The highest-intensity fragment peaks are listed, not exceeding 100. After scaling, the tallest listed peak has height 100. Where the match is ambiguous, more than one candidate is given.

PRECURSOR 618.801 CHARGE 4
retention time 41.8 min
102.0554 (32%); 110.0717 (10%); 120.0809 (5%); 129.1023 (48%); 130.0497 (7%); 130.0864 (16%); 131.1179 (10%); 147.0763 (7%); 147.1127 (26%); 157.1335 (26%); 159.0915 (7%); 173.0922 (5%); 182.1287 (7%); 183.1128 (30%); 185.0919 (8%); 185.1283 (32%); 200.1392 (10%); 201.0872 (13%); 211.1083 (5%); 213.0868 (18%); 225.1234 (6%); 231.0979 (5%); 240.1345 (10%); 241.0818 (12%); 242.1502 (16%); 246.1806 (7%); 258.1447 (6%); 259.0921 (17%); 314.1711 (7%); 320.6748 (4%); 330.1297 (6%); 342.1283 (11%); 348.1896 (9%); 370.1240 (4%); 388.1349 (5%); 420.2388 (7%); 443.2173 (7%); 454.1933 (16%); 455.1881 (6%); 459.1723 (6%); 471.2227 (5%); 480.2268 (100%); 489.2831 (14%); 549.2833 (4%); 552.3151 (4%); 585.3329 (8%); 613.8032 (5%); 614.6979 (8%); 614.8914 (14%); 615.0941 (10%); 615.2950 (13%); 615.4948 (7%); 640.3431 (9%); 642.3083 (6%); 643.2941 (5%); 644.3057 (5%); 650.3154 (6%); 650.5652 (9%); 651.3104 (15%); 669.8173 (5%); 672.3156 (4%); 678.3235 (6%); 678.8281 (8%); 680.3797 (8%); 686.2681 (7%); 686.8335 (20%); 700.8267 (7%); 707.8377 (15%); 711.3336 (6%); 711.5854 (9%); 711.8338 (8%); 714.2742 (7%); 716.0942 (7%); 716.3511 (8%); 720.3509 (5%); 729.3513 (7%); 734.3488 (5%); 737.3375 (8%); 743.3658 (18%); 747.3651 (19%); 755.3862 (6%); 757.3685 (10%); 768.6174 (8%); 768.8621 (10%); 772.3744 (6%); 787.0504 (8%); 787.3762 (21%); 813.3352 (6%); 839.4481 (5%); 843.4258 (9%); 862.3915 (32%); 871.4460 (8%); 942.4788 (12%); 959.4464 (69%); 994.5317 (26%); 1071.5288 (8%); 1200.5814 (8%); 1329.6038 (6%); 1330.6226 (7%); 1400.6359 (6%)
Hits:
1. IAEEEAKAKEEEGVPDEEGWVK (99%)
Calculated mass: 2471.1704 Da
Intensity explained: 45%
Backbone bonds with an ion: 11 of 21
Observed mass: 2471.175 Da
Order not shown by the fragments: I1-A2, E5-A6, K7-G13, G19-W20
Interpreted peaks:
imm E 102.0554
y1-H2O 129.1023
y1-NH3 130.0864
y1 147.1127
a2 157.1335
imm W 159.0915
b2 185.1283
y2 246.1806
b3 314.1711
int. AEE 330.1297
int. PDE 342.1283
int. EEE-H2O 370.1240
int. EEE 388.1349
b4 443.2173
int. AEEE 459.1723
y8-H2O^2+ 471.2227
y8^2+ 480.2268
y4 489.2831
a6 615.2950
b6 643.2941
b13^2+ 707.8377
int. PDEEGW 714.2742
y19^3+ 720.3509
y6-H2O 729.3513
y6 747.3651
b14^2+ 757.3685
y7 862.3915
y8 959.4464

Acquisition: Taxonomy: Homo sapiens. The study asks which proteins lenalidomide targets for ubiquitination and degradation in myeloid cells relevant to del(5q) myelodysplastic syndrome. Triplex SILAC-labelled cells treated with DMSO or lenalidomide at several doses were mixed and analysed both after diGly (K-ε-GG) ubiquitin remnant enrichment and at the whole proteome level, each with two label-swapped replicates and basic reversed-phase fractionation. Protease for the digest: trypsin. Fragmentation was done with HCD.